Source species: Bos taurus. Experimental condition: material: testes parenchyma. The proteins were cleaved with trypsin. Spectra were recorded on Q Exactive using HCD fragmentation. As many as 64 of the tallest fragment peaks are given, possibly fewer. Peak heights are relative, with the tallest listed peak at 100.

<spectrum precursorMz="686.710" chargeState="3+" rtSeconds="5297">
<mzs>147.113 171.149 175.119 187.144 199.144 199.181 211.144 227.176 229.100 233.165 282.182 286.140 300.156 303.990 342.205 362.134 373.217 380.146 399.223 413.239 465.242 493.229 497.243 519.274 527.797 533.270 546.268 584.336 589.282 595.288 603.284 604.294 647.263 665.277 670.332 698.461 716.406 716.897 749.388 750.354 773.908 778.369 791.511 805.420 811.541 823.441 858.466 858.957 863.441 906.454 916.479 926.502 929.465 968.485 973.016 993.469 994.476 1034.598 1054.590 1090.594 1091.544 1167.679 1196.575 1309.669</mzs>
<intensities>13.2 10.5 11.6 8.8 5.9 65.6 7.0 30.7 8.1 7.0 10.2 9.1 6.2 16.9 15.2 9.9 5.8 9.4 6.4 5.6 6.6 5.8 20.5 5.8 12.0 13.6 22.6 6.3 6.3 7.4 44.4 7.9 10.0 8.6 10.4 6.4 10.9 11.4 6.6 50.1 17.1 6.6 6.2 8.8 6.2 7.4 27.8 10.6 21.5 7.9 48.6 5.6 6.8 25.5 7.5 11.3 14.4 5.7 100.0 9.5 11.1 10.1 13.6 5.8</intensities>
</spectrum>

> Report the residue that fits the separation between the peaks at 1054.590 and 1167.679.
Observed difference: 113.089. Matching residue: leucine or isoleucine (L/I). Residue mass: 113.084.

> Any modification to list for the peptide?
No modification to report.

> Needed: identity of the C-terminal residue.
Lysine, symbol K.

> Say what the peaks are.
147.113: y1, 858.466: y7, 1054.590: y9, 527.797: y9^2, 1167.679: y10, 584.336: y10^2, 773.908: y13^2, 823.441: y14^2, 858.957: y15^2, 916.479: y16^2, 973.016: y17^2, 227.176: b2, 342.205: b3, 413.239: b4, 199.181: a2, 211.144: int IP, 286.140: int DAV, 300.156: int LDA, 362.134: int DTY-H2O, 380.146: int DTY, 399.223: int LDAV, 493.229: int DTYI

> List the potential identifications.
LLDAVDTYIPVPTRDLEK
Conf.: 0.99

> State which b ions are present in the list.
b2, b3 and b4.

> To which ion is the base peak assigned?
The ion y9 accounts for m/z 1054.590: the last 9 residues (PVPTRDLEK), charge 1+.